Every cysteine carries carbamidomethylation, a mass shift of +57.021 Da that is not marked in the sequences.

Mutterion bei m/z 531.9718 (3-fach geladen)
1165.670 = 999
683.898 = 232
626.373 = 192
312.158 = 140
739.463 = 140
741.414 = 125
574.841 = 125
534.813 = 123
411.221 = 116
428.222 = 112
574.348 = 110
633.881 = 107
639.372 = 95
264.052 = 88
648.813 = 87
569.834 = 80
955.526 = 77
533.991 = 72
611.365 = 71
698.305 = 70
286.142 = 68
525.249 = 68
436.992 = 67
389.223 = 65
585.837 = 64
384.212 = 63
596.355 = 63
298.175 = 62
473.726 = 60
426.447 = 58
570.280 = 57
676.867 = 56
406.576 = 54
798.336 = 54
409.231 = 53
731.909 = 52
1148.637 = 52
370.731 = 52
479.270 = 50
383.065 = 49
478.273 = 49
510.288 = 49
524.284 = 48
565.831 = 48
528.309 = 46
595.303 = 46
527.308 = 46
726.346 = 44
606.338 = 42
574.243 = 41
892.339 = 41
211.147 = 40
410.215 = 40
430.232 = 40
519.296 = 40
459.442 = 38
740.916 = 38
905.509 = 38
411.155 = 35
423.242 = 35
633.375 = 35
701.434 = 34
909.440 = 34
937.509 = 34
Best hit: IDTVPLSEIVSHRK
Posterior probability: 99%
Formula: C70H120N20O22 | Intensity explained: 43% | Cleavages seen: 7 of 13 | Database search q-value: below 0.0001 | Protein: Iron compound ABC transporter, periplasmic iron compound-binding protein, hypothetical (BruAb2_0530, Q578I6) | Location: 313-326 | Taxon: Brucella abortus
Assignments:
int(TVP) 298.175
b(3)-H2O 312.158
b(4)-H2O 411.221
y(3)-NH3 423.242
y(8)^2+ 478.273
y(4)-NH3 510.288
y(4) 527.308
y(9)^2+ 534.813
y(5) 626.373
b(6) 639.372
y(13)-H2O^2+ 731.909
y(6) 739.463
y(13)^2+ 740.916
y(8)-H2O 937.509
y(8) 955.526
y(10)-NH3 1148.637
y(10) 1165.670

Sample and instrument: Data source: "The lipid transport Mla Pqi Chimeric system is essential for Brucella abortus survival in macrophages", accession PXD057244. Derived from Brucella abortus. Conditions of this sample: material: cell lysate; extract: Strep-tag affinity pull-down of MpcA (MagStrep XT beads). Protease for the digest: trypsin. Instrument of acquisition: timsTOF Pro.